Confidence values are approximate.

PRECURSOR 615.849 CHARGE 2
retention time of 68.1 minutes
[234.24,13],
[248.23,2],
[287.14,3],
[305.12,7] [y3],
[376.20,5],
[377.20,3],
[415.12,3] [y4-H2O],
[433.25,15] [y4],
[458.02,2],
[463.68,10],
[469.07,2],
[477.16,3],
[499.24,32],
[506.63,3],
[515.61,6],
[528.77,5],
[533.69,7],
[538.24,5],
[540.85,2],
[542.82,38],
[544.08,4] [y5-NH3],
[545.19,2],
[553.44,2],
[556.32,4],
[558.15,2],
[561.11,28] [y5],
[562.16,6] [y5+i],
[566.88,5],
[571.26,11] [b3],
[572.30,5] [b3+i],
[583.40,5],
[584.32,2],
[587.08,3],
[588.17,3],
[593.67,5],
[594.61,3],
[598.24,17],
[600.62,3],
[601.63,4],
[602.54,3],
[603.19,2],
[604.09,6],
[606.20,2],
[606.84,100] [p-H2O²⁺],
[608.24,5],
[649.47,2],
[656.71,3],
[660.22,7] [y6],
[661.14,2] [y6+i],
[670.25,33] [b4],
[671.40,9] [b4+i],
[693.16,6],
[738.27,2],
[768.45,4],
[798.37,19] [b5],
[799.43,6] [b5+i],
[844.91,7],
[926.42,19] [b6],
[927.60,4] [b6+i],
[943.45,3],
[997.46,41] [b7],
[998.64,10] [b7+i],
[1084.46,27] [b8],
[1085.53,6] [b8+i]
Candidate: (tmt)-DLLVQQASQ - very strong, 99%
Mods: a TMT 6/10/11-plex tag on the N-terminus | Monoisotopic mass: 1229.6819 Da | Bond coverage: 6 of 8 | Source protein: Heterogeneous nuclear ribonucleoprotein U-like protein 2 (HNRNPUL2, Q1KMD3) | Taxon: Homo sapiens | Peptide ends: one end was not made by the enzyme | Order not fixed by the main ion series: D1-L3

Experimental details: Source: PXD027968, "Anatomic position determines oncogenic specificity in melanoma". The origin of the sample is Homo sapiens. Sample conditions: strain: WM3918; material: melanoma cells; genotype: CRKL overexpression; extract: anti-V5 immunoprecipitation; multiplexed groups: V5-tagged CRKL bait (6 replicates) and untagged CRKL control (5 replicates). Digestion of the proteins employed trypsin. Acquisition details: instrument Orbitrap Fusion Lumos, fragmentation CID. Expect fragment mass errors of up to 0.5 m/z.